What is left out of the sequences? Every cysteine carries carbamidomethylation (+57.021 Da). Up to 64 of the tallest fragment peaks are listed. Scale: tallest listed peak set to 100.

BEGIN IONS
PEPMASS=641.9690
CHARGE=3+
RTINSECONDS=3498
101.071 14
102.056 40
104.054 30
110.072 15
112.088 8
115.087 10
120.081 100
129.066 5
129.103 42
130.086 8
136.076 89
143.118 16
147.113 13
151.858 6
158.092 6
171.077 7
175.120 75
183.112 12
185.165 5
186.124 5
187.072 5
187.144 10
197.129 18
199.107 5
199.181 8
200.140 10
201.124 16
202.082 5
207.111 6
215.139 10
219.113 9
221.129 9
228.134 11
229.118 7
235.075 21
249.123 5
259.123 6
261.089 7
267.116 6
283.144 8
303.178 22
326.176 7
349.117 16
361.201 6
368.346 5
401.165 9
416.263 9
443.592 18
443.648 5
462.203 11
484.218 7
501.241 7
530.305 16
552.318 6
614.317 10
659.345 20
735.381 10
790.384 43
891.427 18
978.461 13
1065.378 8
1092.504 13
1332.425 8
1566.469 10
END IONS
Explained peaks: 175.120 (y1+), 303.178 (y3+), 416.263 (y4+), 530.305 (y5+), 659.345 (y6+), 790.384 (y7+), 891.427 (y8+), 978.461 (y9+), 1092.504 (y10+), 235.075 (b2+), 349.117 (b3+), 462.203 (b4+), 158.092 (y1-NH3+), 171.077 (b2-CH4SO+), 102.056 (imm. E), 104.054 (imm. M), 112.088 (imm. R-NH3)
Putative peptide: M[Oxidation]SNLAAEVNSTMENIGAR (0.99)
Mods: oxidation on M1; Intensity explained: 37%; Bonds covered: 12 of 17; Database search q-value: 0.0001; Protein match: ATP-dependent protease ATPase subunit HslU (hslU, A0AA87NNZ1); Protein positions: 419-436; Neutral mass: 1922.885 Da

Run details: Sample details: material: cell pellet. Proteolysis: trypsin. The instrument in this experiment was Q Exactive.